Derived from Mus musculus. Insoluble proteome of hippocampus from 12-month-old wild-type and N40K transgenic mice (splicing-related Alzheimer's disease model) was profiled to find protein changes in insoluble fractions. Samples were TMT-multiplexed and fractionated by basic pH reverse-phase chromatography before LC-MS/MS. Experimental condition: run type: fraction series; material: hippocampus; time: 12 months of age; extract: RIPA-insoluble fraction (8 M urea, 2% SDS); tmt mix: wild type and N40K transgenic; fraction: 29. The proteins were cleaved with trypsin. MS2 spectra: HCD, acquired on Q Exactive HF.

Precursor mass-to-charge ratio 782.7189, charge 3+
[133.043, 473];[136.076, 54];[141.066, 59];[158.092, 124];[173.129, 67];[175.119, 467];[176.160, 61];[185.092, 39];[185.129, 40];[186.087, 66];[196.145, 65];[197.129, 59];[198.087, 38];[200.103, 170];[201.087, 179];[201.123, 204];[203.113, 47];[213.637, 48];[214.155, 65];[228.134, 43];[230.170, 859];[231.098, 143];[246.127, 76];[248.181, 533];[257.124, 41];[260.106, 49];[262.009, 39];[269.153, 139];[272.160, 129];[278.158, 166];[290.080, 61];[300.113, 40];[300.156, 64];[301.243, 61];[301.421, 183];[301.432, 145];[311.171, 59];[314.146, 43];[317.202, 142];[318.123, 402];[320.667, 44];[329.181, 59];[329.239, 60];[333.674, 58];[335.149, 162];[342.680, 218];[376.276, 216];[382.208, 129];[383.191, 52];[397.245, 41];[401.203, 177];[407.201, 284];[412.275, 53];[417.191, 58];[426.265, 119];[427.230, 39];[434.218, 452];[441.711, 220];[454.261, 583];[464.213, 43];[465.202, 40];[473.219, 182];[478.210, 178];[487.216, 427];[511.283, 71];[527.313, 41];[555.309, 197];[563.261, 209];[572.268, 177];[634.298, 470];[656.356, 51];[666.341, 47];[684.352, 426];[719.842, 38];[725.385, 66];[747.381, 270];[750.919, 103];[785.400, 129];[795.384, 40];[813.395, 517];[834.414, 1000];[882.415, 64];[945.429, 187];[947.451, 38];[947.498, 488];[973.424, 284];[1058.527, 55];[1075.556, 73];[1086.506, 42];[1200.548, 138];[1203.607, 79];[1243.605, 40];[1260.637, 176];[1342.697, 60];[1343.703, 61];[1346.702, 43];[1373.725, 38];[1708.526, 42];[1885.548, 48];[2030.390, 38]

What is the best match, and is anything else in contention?
[TMT6plex]-SHTEEC[Carbamidomethyl]LGGAQISLAEVC[Carbamidomethyl]R, 99%

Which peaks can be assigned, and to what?
imm C(cam) = 133.043, y1-NH3 = 158.092, int(IS-CO) = 173.129, y1 = 175.119, int(LA) = 185.129, int(GGA) = 186.087, int(AQ) = 200.103, int(AE) = 201.087, int(IS) = 201.123, int(LGG) = 228.134, whole tag = 230.170, int(TE) = 231.098, int(GAQ) = 257.124, int(VC[Carbamidomethyl]) = 260.106, b3-H2O^2 = 269.153, int(SLA) = 272.160, b3^2 = 278.158, int(EC[Carbamidomethyl]) = 290.080, int(AEV) = 300.156, int(QIS-H2O) = 311.171, int(GGAQ) = 314.146, b1 = 317.202, y2-NH3 = 318.123, int(QIS) = 329.181, b4-H2O^2 = 333.674, y2 = 335.149, b4^2 = 342.680, int(SLAE) = 401.203, b5^2 = 407.201, y3-NH3 = 417.191, a2 = 426.265, y3 = 434.218, b2 = 454.261, b6-H2O^2 = 478.210, b6^2 = 487.216, a3 = 527.313, b3 = 555.309, y4 = 563.261, b8^2 = 572.268, y5 = 634.298, a4 = 656.356, b4-H2O = 666.341, b4 = 684.352, y6 = 747.381, a5 = 785.400, b5-H2O = 795.384, b5 = 813.395, y7 = 834.414, a6 = 945.429, y8 = 947.498, b6 = 973.424, y9-NH3 = 1058.527, y9 = 1075.556, b7 = 1086.506, b9 = 1200.548, y11 = 1203.607, y12-NH3 = 1243.605, y12 = 1260.637, y13 = 1373.725